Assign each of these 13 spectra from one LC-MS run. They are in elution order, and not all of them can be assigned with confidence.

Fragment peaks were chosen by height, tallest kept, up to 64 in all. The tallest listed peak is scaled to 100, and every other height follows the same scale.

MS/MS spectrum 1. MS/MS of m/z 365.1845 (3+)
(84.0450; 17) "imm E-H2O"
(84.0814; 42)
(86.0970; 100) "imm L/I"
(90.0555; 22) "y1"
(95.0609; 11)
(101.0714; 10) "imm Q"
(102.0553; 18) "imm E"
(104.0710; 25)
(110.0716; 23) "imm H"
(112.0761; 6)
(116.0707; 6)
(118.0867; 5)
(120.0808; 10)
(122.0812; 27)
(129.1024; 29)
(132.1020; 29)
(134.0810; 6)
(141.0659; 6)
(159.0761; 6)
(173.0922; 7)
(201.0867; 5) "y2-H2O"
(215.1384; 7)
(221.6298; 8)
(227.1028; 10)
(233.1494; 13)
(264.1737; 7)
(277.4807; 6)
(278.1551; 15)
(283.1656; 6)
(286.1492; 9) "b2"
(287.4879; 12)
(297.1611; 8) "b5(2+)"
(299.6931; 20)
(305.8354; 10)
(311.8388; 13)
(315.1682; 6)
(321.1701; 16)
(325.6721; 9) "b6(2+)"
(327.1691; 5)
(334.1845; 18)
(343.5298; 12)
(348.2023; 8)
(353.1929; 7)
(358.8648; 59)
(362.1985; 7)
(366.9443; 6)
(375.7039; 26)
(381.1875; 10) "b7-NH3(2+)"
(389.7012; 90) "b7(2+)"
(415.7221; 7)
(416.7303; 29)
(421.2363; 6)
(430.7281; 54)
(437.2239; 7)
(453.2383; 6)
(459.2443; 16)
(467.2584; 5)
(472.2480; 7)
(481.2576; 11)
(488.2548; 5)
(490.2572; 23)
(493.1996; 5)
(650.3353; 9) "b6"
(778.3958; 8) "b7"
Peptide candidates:
1. RELGHGQPEA (prob. 99%)
Modifications: none
Theoretical neutral mass: 1092.5312 Da
Matched intensity: 33%
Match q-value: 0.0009
Measured neutral mass: 1092.532 Da

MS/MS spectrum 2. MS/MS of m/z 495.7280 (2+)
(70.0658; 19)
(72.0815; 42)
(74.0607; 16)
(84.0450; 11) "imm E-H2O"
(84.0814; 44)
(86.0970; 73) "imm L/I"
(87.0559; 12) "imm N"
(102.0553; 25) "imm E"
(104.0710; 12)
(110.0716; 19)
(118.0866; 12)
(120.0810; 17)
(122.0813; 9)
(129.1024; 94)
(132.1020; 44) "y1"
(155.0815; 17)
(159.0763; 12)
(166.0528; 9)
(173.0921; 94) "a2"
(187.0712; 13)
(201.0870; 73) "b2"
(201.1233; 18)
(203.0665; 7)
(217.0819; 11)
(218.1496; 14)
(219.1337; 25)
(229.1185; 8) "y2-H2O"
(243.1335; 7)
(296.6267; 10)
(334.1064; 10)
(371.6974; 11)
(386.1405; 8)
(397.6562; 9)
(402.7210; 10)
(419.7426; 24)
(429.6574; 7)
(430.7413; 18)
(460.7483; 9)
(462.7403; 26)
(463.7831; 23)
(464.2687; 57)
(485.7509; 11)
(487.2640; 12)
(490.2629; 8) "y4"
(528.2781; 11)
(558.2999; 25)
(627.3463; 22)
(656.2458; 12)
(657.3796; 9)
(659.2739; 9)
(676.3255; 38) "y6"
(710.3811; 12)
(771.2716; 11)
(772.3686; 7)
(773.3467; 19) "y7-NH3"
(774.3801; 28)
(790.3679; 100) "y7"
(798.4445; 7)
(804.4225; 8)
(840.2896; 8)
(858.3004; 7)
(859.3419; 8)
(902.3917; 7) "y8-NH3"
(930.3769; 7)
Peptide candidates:
1. AENGERSDL (prob. 99%)
Modifications: none
Theoretical neutral mass: 989.4414 Da
Matched intensity: 37%
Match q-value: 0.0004
Measured neutral mass: 989.441 Da

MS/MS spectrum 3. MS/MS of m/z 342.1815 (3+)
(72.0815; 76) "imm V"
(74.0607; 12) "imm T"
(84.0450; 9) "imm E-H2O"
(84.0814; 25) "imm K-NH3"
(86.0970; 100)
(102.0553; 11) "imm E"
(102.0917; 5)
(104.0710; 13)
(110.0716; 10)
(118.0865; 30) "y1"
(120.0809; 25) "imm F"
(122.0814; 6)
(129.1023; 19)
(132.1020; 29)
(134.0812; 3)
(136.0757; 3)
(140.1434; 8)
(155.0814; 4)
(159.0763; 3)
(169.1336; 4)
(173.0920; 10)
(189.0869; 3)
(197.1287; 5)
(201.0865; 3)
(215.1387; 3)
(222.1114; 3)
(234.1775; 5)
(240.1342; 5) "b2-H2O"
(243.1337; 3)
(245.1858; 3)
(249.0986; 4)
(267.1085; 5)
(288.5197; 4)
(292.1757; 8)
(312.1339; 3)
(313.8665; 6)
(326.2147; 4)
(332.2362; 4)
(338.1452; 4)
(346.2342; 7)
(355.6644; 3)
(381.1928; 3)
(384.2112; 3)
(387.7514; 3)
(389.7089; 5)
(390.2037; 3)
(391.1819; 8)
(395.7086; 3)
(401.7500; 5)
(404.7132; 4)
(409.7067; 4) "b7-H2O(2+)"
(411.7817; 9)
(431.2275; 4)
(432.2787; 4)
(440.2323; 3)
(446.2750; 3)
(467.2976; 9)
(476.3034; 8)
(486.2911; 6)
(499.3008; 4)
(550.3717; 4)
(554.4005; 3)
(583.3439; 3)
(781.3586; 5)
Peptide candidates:
1. KEKDSFTAV (prob. 60%)
Measured neutral mass: 1023.523 Da

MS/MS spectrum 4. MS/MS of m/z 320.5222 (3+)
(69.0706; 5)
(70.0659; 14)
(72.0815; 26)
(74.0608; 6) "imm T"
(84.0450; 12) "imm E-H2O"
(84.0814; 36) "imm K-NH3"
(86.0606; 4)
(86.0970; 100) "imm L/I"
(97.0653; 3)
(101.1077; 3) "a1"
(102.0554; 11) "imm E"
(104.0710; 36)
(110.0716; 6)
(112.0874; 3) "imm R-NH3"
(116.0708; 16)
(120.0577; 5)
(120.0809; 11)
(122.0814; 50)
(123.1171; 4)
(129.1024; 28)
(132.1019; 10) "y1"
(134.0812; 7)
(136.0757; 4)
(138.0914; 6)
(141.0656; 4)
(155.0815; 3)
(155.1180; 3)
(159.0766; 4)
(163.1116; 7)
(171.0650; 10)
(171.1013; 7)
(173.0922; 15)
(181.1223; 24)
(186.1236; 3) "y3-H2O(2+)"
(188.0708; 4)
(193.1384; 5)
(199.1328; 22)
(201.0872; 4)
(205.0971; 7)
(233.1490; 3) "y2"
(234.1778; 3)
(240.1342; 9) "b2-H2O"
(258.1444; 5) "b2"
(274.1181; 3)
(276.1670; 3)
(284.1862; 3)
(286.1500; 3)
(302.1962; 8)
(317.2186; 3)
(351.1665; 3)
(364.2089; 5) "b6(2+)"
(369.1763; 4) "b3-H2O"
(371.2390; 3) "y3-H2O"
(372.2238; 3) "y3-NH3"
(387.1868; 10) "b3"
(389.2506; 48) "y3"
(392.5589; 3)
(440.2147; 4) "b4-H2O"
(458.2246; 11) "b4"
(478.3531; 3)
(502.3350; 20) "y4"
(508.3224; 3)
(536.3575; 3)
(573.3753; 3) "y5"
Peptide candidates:
1. KEEAIRTL (prob. 99%)
Modifications: none
Theoretical neutral mass: 958.5447 Da
Matched intensity: 45%
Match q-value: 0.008
Measured neutral mass: 958.545 Da

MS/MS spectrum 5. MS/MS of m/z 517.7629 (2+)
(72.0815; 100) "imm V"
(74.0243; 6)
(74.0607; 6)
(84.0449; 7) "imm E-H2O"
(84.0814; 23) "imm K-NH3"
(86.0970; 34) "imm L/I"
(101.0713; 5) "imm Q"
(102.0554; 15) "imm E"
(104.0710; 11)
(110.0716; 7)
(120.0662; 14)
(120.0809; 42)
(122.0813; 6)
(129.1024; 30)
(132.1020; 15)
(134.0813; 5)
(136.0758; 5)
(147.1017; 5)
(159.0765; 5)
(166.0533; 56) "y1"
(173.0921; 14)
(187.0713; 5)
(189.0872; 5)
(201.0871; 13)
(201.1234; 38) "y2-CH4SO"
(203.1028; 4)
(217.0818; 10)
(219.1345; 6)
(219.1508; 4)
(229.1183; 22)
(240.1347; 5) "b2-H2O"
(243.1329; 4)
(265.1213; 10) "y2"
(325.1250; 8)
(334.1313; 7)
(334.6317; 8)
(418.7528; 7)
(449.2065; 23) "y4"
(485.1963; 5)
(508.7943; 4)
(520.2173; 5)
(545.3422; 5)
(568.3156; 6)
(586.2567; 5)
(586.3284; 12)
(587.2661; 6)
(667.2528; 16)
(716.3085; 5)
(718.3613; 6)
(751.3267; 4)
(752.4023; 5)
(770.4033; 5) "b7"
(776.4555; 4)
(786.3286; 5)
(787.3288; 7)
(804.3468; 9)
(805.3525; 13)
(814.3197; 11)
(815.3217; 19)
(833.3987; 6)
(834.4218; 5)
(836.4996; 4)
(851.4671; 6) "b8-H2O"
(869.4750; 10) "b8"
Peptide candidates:
1. KEQSLPSVM[Oxidation] (prob. 90%)
Modifications: oxidation on M9
Theoretical neutral mass: 1033.5114 Da
Matched intensity: 43%
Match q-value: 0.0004
Measured neutral mass: 1033.511 Da

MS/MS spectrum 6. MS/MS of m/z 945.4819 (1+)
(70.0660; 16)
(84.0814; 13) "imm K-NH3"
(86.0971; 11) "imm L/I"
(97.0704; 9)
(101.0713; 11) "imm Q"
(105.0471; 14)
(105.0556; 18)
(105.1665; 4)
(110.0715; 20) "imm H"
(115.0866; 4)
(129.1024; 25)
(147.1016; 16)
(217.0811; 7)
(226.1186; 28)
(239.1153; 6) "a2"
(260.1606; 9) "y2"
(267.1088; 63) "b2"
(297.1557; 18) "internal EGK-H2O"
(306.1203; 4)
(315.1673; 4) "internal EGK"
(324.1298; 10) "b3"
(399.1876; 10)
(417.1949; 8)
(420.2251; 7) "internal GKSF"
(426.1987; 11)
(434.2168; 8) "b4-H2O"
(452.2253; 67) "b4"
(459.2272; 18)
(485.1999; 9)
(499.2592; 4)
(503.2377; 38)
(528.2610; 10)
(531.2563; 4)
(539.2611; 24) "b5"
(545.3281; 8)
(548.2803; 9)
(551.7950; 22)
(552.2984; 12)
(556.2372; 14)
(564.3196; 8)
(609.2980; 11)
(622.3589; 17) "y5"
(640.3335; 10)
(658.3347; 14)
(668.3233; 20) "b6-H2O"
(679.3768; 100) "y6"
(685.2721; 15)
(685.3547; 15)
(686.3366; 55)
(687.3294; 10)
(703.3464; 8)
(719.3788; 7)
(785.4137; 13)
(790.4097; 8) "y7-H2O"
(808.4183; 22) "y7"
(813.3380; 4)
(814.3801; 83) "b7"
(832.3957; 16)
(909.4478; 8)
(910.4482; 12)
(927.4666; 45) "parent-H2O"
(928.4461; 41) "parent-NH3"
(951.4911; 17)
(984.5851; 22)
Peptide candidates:
1. HEGKSFQL (prob. 99%)
Modifications: none
Theoretical neutral mass: 944.4716 Da
Matched intensity: 52%
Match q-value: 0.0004
Measured neutral mass: 944.475 Da

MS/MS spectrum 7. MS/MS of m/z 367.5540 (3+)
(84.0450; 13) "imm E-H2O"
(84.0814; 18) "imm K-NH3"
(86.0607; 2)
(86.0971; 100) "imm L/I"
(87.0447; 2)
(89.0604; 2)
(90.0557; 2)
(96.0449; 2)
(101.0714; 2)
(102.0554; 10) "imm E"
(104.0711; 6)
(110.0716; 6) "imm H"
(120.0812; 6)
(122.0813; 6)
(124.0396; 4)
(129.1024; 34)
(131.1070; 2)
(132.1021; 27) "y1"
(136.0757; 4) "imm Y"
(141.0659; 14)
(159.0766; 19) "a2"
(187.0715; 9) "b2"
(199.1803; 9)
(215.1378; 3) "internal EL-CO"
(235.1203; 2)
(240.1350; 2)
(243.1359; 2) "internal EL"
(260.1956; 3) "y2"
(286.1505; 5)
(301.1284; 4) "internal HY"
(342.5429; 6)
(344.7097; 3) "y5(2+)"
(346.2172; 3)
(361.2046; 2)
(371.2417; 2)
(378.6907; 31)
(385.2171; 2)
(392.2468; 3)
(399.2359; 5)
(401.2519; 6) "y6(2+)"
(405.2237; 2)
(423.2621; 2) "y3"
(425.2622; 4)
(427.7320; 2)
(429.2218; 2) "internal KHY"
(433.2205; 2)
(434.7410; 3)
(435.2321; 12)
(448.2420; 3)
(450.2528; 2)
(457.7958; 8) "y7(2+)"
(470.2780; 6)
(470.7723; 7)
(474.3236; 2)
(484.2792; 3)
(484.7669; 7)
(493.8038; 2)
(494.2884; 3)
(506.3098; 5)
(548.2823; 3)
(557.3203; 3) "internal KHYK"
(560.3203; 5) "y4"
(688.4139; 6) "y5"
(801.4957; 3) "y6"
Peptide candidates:
1. GELIKHYKI (prob. 99%)
Modifications: none
Theoretical neutral mass: 1099.6390 Da
Matched intensity: 53%
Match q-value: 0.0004
Measured neutral mass: 1099.640 Da

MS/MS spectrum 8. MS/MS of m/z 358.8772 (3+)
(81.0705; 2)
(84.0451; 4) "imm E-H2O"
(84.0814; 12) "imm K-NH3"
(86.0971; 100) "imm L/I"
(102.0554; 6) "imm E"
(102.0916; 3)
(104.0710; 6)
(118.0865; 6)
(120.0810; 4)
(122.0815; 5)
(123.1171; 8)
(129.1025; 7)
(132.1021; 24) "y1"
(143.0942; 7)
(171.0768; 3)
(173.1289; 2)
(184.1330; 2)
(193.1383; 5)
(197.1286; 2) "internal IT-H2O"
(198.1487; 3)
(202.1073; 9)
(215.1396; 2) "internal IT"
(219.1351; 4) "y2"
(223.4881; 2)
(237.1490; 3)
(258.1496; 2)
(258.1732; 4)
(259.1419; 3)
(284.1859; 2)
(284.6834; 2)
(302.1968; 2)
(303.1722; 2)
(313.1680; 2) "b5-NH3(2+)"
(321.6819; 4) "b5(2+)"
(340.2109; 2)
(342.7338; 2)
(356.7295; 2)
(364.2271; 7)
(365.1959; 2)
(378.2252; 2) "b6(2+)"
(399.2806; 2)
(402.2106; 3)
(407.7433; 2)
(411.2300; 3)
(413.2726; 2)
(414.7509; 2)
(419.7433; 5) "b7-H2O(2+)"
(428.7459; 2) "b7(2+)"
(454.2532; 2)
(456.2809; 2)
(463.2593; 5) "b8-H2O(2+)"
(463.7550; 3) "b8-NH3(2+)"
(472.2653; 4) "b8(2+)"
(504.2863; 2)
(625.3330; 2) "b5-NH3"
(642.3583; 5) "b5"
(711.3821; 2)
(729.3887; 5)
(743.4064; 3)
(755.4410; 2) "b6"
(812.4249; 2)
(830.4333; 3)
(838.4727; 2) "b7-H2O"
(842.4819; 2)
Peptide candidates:
1. KDRIEITSL (prob. 95%)
Modifications: none
Theoretical neutral mass: 1073.6081 Da
Matched intensity: 57%
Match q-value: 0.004
Measured neutral mass: 1073.610 Da

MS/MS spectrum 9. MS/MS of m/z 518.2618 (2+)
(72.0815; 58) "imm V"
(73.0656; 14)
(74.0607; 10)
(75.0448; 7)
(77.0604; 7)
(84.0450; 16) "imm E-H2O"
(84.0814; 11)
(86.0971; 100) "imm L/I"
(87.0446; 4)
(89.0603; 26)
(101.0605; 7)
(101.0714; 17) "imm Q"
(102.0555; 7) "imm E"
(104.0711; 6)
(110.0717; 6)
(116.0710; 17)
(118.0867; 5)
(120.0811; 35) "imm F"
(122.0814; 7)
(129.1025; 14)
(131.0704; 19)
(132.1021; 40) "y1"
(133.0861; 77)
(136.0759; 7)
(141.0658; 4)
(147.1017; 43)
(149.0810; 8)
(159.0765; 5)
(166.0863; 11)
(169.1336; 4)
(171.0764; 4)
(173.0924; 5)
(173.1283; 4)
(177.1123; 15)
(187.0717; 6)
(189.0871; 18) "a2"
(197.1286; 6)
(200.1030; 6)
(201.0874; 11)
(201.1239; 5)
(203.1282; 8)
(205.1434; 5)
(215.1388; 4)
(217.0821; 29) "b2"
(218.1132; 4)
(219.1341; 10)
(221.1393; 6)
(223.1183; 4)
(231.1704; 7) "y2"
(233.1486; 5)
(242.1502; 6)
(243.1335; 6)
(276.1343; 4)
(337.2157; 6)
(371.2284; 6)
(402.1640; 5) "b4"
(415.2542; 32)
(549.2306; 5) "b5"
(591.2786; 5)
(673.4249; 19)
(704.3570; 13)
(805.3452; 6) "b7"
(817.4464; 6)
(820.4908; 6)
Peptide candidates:
1. SEGQFQQVL (prob. 95%)
Modifications: none
Theoretical neutral mass: 1034.5033 Da
Matched intensity: 39%
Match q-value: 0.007
Measured neutral mass: 1034.509 Da

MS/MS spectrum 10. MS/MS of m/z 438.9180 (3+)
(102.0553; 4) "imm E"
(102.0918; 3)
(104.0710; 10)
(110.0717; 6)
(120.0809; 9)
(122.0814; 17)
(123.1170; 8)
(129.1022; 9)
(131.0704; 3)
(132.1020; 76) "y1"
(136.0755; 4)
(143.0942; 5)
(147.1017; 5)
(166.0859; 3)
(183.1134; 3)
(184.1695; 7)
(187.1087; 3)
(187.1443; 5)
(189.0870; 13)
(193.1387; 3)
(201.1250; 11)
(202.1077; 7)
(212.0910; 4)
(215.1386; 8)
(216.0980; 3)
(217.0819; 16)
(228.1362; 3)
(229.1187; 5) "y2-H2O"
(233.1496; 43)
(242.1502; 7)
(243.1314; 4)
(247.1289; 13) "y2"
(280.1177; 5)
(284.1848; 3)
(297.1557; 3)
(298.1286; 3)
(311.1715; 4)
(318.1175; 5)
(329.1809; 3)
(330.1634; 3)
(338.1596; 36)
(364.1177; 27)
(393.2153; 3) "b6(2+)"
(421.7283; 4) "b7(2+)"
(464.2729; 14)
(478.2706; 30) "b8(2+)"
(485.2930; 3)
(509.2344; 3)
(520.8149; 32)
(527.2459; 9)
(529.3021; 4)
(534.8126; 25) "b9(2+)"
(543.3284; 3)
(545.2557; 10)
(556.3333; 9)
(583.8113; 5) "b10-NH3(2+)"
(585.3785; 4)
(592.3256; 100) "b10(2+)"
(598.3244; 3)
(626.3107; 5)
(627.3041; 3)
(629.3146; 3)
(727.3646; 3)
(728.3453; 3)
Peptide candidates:
1. REITERGLIDL (prob. 99%)
Modifications: none
Theoretical neutral mass: 1313.7303 Da
Matched intensity: 39%
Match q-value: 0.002
Measured neutral mass: 1313.732 Da

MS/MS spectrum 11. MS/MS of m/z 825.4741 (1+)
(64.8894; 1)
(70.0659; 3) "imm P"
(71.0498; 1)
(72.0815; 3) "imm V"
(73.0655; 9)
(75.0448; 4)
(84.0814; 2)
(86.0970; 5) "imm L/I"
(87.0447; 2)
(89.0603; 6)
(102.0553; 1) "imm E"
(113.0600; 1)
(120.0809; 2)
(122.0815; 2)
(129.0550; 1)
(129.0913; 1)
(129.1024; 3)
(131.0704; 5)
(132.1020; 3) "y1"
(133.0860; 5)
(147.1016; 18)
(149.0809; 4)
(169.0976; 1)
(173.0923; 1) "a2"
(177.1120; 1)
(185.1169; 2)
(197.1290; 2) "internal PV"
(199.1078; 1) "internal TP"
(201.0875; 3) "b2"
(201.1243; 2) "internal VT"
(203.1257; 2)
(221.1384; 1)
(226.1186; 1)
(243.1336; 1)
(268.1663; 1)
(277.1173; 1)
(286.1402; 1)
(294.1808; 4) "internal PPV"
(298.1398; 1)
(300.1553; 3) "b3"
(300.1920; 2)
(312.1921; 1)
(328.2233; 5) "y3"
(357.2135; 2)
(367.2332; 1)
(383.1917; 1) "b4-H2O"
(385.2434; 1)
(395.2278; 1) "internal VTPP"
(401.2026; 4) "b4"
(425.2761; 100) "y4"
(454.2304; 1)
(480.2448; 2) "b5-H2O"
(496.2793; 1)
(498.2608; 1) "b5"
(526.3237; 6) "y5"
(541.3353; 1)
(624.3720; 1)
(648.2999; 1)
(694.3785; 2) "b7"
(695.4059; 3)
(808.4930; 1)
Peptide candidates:
1. AEVTPPVL (prob. 99%)
Modifications: none
Theoretical neutral mass: 824.4644 Da
Matched intensity: 61%
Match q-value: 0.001
Measured neutral mass: 824.467 Da

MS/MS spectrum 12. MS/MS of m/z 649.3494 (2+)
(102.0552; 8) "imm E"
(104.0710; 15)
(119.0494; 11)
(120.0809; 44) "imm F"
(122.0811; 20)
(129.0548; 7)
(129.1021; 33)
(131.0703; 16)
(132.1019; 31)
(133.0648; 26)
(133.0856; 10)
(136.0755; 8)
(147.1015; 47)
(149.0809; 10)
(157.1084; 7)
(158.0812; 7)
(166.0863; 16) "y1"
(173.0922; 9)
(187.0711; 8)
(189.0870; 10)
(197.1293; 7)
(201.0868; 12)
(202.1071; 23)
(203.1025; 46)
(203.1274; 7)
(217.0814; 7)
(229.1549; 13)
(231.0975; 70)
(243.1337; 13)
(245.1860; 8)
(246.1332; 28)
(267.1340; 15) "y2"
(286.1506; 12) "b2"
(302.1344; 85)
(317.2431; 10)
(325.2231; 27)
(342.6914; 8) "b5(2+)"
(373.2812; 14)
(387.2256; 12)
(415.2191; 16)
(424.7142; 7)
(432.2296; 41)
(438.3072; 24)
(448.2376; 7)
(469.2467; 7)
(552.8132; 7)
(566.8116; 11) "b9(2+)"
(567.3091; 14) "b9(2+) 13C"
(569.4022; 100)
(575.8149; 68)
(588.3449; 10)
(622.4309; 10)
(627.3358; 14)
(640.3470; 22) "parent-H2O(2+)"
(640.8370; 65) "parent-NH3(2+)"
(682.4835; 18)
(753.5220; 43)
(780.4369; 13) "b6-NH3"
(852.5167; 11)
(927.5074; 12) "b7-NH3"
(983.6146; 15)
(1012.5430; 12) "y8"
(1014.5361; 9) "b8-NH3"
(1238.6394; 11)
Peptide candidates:
1. REIRELFSTF (prob. 90%)
Modifications: none
Theoretical neutral mass: 1296.6826 Da
Matched intensity: 20%
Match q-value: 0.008
Measured neutral mass: 1296.684 Da

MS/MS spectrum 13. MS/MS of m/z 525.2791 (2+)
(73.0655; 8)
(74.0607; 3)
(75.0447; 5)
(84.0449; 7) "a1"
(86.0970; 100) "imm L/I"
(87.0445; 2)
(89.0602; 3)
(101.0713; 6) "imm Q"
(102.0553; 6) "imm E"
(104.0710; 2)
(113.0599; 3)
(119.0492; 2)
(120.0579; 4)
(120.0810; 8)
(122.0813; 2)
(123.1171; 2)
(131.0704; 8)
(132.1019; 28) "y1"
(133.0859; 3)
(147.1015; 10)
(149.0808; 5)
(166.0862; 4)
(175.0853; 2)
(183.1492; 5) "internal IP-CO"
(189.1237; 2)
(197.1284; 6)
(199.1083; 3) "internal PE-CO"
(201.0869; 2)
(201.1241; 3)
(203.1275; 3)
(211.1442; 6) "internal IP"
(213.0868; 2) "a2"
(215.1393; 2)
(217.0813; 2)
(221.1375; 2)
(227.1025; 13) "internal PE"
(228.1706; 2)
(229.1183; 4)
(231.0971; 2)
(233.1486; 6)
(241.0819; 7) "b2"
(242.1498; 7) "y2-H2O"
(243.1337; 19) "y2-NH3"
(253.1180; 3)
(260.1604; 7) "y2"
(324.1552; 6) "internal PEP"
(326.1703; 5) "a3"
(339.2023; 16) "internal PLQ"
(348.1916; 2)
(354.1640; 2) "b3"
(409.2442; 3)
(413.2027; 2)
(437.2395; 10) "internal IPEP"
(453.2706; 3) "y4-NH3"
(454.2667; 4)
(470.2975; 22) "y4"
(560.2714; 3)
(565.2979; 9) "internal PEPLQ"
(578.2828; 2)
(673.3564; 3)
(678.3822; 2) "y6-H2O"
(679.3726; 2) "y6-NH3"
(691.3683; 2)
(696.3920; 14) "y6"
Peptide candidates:
1. [Gln->pyro-Glu]-QEIPEPLQL (prob. 99%)
Modifications: cyclisation to pyroglutamate on the N-terminus
Theoretical neutral mass: 1048.5441 Da
Matched intensity: 70%
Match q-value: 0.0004
Measured neutral mass: 1048.544 Da

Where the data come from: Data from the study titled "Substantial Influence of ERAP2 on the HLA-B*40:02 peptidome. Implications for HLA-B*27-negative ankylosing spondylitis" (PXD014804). The material is from Homo sapiens. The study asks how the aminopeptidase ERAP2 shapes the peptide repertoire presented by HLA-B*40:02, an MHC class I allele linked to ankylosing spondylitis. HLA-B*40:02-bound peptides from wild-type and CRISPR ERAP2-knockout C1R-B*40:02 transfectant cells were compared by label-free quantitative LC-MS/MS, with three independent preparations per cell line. Recorded for this sample: strain: HMy2.C1R transfected with HLA-B*40:02; material: B lymphoblastoid cells; extract: HLA class I-bound peptides (W6/32 immunoaffinity, acid elution). Data were acquired on peptides that had not been treated with a protease. Mass spectrometer Q Exactive, fragmentation HCD.